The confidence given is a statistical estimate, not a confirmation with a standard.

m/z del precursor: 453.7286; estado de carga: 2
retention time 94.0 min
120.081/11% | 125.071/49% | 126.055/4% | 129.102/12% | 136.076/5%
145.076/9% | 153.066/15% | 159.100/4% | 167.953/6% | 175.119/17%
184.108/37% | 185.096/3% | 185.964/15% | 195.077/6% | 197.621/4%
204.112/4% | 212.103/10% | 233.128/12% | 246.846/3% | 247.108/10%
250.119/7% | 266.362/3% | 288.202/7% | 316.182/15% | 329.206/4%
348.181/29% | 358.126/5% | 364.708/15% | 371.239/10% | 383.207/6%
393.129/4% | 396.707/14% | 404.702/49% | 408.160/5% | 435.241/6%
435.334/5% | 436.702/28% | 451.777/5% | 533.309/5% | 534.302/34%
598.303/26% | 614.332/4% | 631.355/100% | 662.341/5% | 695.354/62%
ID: NPPYM(ox)IR (confident, 99%)
Mods: oxidation on M5
Chemical formula: C40H63N11O11S
Calculated monoisotopic mass: 905.4429 Da
Matched intensity: 58%
Source protein: Probable alpha/beta-glucosidase agdC (agdC, Q4WRH9)
Protein positions: 492-498
Measured neutral mass: 905.443 Da
Specificity: one end was not made by the enzyme
Residues the ladder does not order: none
Annotated peaks: 136.076: Y immonium, 175.119: y1, 184.108: a2, 195.077: b2-NH3, 212.103: b2, 288.202: y2, 316.182: y5-CH4SO^2, 348.181: y5^2, 364.708: y6-CH4SO^2, 371.239: y3-CH4SO, 396.707: y6^2, 408.160: PYM(ox) internal, 435.241: y3, 534.302: y4-CH4SO, 598.303: y4, 631.355: y5-CH4SO, 695.354: y5

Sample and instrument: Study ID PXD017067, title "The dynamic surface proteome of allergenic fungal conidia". Sample conditions: strain: CEA10; material: resting conidia. Proteolysis: trypsin. Instrument for these spectra: Q Exactive.